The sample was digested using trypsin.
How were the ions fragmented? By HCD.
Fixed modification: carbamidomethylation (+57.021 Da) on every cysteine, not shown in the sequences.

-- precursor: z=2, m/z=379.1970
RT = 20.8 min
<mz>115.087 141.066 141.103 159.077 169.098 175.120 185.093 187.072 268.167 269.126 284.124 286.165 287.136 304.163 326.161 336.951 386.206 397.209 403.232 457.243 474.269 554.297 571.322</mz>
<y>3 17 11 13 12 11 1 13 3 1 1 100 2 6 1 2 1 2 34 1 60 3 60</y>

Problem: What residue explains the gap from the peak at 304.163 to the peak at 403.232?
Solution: Between the peaks lies a gap of 99.069, matching valine (V), for which the residue mass is 99.068.

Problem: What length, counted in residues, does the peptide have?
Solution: Peptide length = 7 residues.

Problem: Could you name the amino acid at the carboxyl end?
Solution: Arginine [R].

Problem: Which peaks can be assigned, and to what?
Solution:
141.103  internal-PA-CO
159.077  a2
169.098  internal-PA
175.120  y1
187.072  b2
268.167  internal-PAV
284.124  b3
286.165  y5²⁺
287.136  y2-NH3
304.163  y2
386.206  y3-NH3
397.209  internal-PAVE
403.232  y3
457.243  y4-NH3
474.269  y4
554.297  y5-NH3
571.322  y5

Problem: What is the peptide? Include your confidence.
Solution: ADPAVER, secure

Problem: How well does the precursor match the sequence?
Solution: The error is +3.7 ppm, given a calculated m/z of 379.1956.

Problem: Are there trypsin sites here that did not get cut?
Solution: Missed sites: 0.